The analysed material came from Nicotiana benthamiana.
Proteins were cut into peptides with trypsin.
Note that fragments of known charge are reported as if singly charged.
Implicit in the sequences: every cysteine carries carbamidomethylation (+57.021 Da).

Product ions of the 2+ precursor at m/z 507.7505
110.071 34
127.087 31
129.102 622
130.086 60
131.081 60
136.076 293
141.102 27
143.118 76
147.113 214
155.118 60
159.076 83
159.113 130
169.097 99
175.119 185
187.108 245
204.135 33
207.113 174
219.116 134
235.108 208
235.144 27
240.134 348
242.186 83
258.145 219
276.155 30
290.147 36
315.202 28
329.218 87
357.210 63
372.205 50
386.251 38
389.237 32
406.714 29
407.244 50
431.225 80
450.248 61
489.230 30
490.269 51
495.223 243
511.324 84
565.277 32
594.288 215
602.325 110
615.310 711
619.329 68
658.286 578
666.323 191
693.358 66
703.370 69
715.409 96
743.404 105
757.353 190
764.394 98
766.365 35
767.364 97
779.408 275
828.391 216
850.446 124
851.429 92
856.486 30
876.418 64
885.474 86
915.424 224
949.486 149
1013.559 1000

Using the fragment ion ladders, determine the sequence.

The neutral mass calculated from the precursor m/z 507.7505 and charge 2+ is 1013.486 Da.

y series (read from the C-terminus; start 19.018, water plus a proton):
y1 147.113: +128.095 = K
y? 495.223: +348.110 = a gap (residues unknown)
y? 658.286: +163.063 = Y
y? 757.353: +99.067 = V
y? 828.391: +71.038 = A
y? 915.424: +87.033 = S
Delta (MH+ - last y): 99.07 = V

The b-ion series, read from the N-terminus, with a start of 1.007 (one proton):
b2 187.108: +186.101 = a mass that would fit S + V
b3 258.145: +71.037 = A
b4 357.210: +99.065 = V

From these steps alone: VSAVY<348.110>K.

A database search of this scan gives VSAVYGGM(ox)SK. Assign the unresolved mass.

The gap of 348.110 is GGM(ox)S, calculated 348.110.
Peptide mass: 1013.485 Da (calculated).

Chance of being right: 0.99
Matched peaks:
| m/z | ion |
|---|---|
| 129.102 | y(1)-H2O+ |
| 130.086 | y(1)-NH3+ |
| 136.076 | imm Y |
| 147.113 | y(1)+ |
| 159.113 | a(2)+ |
| 169.097 | b(2)-H2O+ |
| 187.108 | b(2)+ |
| 240.134 | b(3)-H2O+ |
| 258.145 | b(3)+ |
| 329.218 | a(4)+ |
| 357.210 | b(4)+ |
| 431.225 | y(5)-CH4SO+ |
| 495.223 | y(5)+ |
| 594.288 | y(6)-CH4SO+ |
| 658.286 | y(6)+ |
| 693.358 | y(7)-CH4SO+ |
| 757.353 | y(7)+ |
| 764.394 | y(8)-CH4SO+ |
| 828.391 | y(8)+ |
| 851.429 | y(9)-CH4SO+ |
| 915.424 | y(9)+ |